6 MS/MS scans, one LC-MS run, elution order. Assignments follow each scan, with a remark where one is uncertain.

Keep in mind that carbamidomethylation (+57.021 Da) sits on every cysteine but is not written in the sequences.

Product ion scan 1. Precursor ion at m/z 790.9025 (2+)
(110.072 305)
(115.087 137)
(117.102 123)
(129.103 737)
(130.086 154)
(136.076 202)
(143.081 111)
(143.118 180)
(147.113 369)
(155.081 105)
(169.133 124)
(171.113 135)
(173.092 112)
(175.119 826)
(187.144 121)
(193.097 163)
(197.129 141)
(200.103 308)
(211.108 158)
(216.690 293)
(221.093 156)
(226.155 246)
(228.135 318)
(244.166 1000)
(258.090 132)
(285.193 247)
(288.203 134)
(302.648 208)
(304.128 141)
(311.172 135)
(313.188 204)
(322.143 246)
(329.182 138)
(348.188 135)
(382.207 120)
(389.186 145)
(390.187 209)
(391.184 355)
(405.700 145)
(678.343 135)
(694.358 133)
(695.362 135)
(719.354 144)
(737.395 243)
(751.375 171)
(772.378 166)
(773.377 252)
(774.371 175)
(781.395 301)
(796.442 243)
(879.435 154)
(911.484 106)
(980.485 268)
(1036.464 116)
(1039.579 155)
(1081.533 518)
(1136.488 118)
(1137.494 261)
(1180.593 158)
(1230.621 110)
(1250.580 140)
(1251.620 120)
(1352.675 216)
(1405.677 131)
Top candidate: VQTAVTTQSVTASMR via the M+1 peak
Posterior probability: 90%
Modifications: none
Assignments: [(175.119, "y1"), (211.108, "b2-NH3"), (228.135, "b2"), (311.172, "b3-H2O"), (329.182, "b3"), (382.207, "b4-H2O"), (751.375, "y7"), (781.395, "p-H2O(2+)"), (879.435, "y8"), (980.485, "y9"), (1081.533, "y10"), (1180.593, "y11"), (1251.620, "y12"), (1352.675, "y13")]

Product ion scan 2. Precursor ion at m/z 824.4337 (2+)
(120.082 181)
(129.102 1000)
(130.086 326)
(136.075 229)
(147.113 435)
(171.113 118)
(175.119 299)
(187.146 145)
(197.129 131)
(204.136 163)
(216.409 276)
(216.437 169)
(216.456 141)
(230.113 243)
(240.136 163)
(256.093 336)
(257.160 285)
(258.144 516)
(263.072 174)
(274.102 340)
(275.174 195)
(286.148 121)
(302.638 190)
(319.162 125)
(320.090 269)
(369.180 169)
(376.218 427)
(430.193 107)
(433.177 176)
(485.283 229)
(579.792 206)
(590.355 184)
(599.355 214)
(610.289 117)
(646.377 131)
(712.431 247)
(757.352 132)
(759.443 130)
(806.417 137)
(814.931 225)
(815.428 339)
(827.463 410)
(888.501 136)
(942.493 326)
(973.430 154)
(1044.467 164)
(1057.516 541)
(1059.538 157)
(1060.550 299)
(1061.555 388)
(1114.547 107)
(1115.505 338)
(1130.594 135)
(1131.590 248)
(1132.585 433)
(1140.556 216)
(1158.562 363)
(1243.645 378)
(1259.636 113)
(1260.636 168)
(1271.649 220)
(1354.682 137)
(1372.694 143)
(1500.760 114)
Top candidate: REISLIDDDTLTQK via the M+1 peak
Posterior probability: 99%
Modifications: none
Assignments: [(129.102, "y1-H2O"), (130.086, "y1-NH3"), (147.113, "y1"), (257.160, "y2-H2O"), (258.144, "y2-NH3"), (275.174, "y2"), (286.148, "b2"), (376.218, "y3"), (579.792, "b10(2+)"), (590.355, "y5"), (599.355, "b5"), (712.431, "b6"), (814.931, "p-H2O(2+)"), (815.428, "p-NH3(2+)"), (827.463, "b7"), (942.493, "b8"), (1057.516, "b9"), (1140.556, "b10-H2O"), (1158.562, "b10"), (1271.649, "b11"), (1354.682, "b12-H2O"), (1372.694, "b12"), (1500.760, "b13")]

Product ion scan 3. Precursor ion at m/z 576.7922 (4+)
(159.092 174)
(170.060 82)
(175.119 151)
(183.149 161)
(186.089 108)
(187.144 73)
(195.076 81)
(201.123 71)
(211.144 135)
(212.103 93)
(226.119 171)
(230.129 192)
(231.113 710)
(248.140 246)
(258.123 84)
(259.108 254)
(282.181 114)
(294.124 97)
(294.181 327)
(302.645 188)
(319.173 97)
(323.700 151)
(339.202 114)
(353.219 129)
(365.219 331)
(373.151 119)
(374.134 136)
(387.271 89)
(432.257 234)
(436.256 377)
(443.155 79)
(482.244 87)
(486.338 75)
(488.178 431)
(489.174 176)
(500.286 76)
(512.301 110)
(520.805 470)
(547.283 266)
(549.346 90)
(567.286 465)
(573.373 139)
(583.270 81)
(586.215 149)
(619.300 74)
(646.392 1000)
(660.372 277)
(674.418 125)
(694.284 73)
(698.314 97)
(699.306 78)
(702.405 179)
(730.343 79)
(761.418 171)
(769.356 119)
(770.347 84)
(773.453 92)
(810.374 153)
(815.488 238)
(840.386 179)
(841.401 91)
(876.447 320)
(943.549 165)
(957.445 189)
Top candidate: NALNCAGYHIDN[+0.9840]ATLTSVVLR via the M+1 peak
Posterior probability: 35%
Other candidates: NALN[+0.9840]CAGYHIDNATLTSVVLR via the M+1 peak (30%); N[+0.9840]ALNCAGYHIDNATLTSVVLR via the M+1 peak (15%)
Assignments (top candidate): [(175.119, "y1"), (186.089, "b2"), (387.271, "y3"), (486.338, "y4"), (573.373, "y5"), (674.418, "y6"), (699.306, "b13-H2O(2+)")]

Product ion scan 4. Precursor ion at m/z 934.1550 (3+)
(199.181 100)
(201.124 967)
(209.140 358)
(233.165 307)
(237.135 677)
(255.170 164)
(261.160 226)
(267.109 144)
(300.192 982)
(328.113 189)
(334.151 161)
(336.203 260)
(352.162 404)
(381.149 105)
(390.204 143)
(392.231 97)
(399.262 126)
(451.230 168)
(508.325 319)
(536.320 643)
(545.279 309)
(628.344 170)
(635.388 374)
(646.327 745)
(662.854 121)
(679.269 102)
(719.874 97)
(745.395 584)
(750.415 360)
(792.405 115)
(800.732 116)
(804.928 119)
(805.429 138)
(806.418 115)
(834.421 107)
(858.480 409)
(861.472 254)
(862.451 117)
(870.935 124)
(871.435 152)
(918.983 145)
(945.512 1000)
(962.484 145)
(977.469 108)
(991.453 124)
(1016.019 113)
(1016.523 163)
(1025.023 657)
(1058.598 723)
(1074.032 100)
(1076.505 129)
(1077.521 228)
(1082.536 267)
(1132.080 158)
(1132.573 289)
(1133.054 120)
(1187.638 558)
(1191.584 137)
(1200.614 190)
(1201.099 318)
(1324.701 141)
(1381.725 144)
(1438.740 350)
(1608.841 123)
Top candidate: SLVVHVDPDDLGLGGHELSLVTGNAGAR via the M+2 peak
Posterior probability: 99%
Modifications: none
Assignments: [(201.124, "b2"), (209.140, "internal-VH-CO"), (237.135, "internal-VH"), (267.109, "internal-HE"), (300.192, "b3"), (328.113, "internal-DPD"), (336.203, "internal-VVH"), (352.162, "internal-HVD"), (381.149, "internal-GGHE"), (399.262, "b4"), (451.230, "internal-VHVD"), (508.325, "a5"), (536.320, "b5"), (545.279, "y6"), (635.388, "b6"), (646.327, "y7"), (662.854, "y13(2+)"), (719.874, "y15(2+)"), (745.395, "y8"), (750.415, "b7"), (804.928, "y17(2+)"), (805.429, "y17(2+) iso1"), (806.418, "b16(2+)"), (858.480, "y9"), (861.472, "y18(2+)"), (870.935, "b17(2+)"), (871.435, "b17(2+) iso1"), (918.983, "y19(2+)"), (945.512, "y10"), (1016.019, "y21-H2O(2+)"), (1016.523, "y21-H2O(2+) iso1"), (1025.023, "y21(2+)"), (1058.598, "y11"), (1074.032, "y22-NH3(2+)"), (1077.521, "b10"), (1082.536, "y22(2+)"), (1132.080, "y23(2+)"), (1132.573, "y23(2+) iso1"), (1187.638, "y12"), (1191.584, "y24-H2O(2+)"), (1324.701, "y13"), (1381.725, "y14"), (1438.740, "y15"), (1608.841, "y17")]

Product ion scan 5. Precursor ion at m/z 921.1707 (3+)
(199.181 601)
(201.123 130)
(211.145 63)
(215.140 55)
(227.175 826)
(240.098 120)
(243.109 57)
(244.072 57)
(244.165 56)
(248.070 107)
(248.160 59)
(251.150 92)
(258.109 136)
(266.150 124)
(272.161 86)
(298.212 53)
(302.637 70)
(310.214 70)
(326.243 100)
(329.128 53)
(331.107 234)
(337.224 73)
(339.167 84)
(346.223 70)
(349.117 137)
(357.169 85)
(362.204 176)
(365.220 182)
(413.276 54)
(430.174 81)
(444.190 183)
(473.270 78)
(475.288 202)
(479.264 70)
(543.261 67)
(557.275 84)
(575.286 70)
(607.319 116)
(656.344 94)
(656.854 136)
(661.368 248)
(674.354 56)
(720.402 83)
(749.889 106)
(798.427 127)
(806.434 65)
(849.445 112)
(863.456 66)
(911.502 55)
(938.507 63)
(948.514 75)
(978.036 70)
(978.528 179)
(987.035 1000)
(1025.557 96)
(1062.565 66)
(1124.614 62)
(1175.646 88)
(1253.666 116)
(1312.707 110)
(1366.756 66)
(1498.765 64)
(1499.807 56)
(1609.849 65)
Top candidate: ILVSCTIPPAVNQIEVNLHWLNTK via the M+2 peak
Posterior probability: 99%
Modifications: only the fixed ones
Assignments: [(199.181, "a2"), (211.145, "internal-IP"), (215.140, "internal-TI"), (227.175, "b2"), (243.109, "internal-NQ"), (248.070, "internal-SC"), (248.160, "y2"), (251.150, "internal-LH"), (266.150, "internal-PPA"), (326.243, "b3"), (331.107, "internal-SCT-H2O"), (349.117, "internal-SCT"), (362.204, "y3"), (365.220, "internal-PPAV"), (413.276, "b4"), (475.288, "y4"), (479.264, "internal-PPAVN"), (607.319, "internal-PPAVNQ"), (656.344, "b6-H2O"), (661.368, "y5"), (674.354, "b6"), (798.427, "y6"), (911.502, "y7"), (938.507, "y16(2+)"), (978.036, "y17-H2O(2+)"), (978.528, "y17-NH3(2+)"), (987.035, "y17(2+)"), (1025.557, "y8"), (1124.614, "y9"), (1253.666, "y10"), (1366.756, "y11")]

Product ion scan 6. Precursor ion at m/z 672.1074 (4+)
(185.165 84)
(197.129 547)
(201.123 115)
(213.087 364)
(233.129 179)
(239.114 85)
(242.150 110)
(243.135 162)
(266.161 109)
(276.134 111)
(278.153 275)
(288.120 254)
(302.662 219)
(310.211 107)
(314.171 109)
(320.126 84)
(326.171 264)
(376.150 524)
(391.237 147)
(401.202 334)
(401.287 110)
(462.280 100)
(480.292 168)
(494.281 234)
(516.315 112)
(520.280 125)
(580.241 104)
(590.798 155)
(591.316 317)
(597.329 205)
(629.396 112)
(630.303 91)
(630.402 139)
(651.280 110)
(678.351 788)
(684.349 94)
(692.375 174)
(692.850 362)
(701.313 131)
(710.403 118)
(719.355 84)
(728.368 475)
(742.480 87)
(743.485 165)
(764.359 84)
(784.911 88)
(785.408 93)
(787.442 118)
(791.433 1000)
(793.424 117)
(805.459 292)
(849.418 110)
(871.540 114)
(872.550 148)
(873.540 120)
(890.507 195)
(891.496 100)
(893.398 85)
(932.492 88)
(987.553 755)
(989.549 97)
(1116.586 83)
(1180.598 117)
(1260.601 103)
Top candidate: KHTLPDLPYDFGALEPVISAEIMK via the M+1 peak
Posterior probability: 99%
Modifications: none
Assignments: [(197.129, "internal-PV"), (201.123, "internal-IS"), (213.087, "internal-PD"), (239.114, "internal-HT"), (242.150, "internal-GAL"), (243.135, "internal-LE"), (266.161, "b2"), (276.134, "internal-FGA"), (278.153, "y2"), (288.120, "internal-SAE"), (310.211, "internal-PVI"), (314.171, "internal-ALE"), (320.126, "internal-DFG"), (326.171, "internal-LPD"), (376.150, "internal-PYD"), (391.237, "y3"), (401.202, "internal-ISAE"), (462.280, "b4-H2O"), (480.292, "b4"), (494.281, "y9(2+)"), (520.280, "y4"), (580.241, "internal-PYDFG"), (590.798, "b10(2+)"), (591.316, "y5"), (651.280, "internal-PYDFGA"), (678.351, "y6"), (692.375, "b6"), (692.850, "b12(2+)"), (701.313, "internal-PDLPYD"), (719.355, "b13-H2O(2+)"), (728.368, "b13(2+)"), (784.911, "b14(2+)"), (785.408, "b14(2+) iso1"), (787.442, "b7-H2O"), (791.433, "y7"), (805.459, "b7"), (890.507, "y8"), (987.553, "y9"), (1116.586, "y10"), (1180.598, "b10")]

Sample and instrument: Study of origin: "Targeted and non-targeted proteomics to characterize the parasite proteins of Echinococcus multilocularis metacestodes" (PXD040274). The sample comes from Echinococcus multilocularis. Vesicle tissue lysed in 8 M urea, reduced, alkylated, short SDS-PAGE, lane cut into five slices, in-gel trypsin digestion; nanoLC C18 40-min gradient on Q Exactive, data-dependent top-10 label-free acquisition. The protease used was trypsin. Peptide fragmentation: HCD.